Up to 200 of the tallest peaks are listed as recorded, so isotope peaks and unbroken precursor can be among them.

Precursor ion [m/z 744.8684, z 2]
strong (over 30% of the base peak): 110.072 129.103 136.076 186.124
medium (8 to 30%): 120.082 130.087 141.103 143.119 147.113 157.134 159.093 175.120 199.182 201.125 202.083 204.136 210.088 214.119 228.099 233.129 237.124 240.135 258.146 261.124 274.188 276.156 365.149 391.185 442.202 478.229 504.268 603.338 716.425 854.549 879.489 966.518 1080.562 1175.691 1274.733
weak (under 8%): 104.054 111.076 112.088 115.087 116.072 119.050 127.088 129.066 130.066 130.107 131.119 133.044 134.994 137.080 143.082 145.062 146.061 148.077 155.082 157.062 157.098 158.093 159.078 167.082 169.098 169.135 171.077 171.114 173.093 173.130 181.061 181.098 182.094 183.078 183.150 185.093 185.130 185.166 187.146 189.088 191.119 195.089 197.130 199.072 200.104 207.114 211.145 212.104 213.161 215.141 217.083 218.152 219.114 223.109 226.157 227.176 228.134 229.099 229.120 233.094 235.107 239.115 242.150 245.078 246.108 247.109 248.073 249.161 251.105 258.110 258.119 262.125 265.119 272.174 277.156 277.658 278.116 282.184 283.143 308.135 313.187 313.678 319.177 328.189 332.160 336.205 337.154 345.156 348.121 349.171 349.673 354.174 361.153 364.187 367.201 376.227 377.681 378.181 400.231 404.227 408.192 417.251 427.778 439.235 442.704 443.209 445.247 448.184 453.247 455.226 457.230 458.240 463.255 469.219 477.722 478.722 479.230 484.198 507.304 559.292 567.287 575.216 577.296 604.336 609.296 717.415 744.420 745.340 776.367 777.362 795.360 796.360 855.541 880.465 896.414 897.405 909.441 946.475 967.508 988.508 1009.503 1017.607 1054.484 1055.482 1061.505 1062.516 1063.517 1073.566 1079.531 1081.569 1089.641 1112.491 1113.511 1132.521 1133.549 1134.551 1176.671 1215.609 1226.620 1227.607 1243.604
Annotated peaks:
  147.113 y1+ +K
  276.156 y2+ +E
  391.185 y3+ +D
  504.268 y4+ +I
  603.338 y5+ +V
  716.425 y6+ +L
  879.489 y7+ +Y
  966.518 y8+ +S
  1080.562 y9+ +N
  145.062 b2+ +GS
  246.108 b3+ +T
  129.103 y1-H2O+
  130.087 y1-NH3+
  258.146 y2-H2O+
  228.099 b3-H2O+
  328.189 int. VID
  364.187 int. SYL
  365.149 int. YNS
  376.227 int. YLV
  457.230 int. VIDE
  463.255 int. SYLV
  478.229 int. NSYL
  136.076 immonium Y
  130.107 y1-H2O+ 13C
  137.080 immonium Y 13C
  479.230 int. NSYL 13C
  604.336 y5+ 13C
  1081.569 y9+ 13C
Top hit: GSTYNSYLVIDEK (confidence 0.99)
PTMs: none
Elemental formula: C66H101N15O24
Precursor error: +5.3 ppm
Backbone bonds with an ion: 11 of 12
Protein: Putative nitric oxide detoxifying norVW flavorubredoxin (norVW, Q1Q1M6)
Residues: 31-43
Species: Kuenenia stuttgartiensis
Apparently also in the isolation window: NVVSAYPLKEVLR, charge 2, m/z 744.44; its peaks: y1+ 175.120, b2+ 214.119, b3+ 313.187, y7+ 854.549, y8+ 1017.607, y10+ 1175.691

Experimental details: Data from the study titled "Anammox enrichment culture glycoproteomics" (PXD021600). Species in the dataset: Candidatus Kuenenia stuttgartensis and Candidatus Brocadia sapporoensis. Enzyme used for proteolysis: trypsin. Peptides were fragmented with HCD and the spectra were recorded on Q Exactive.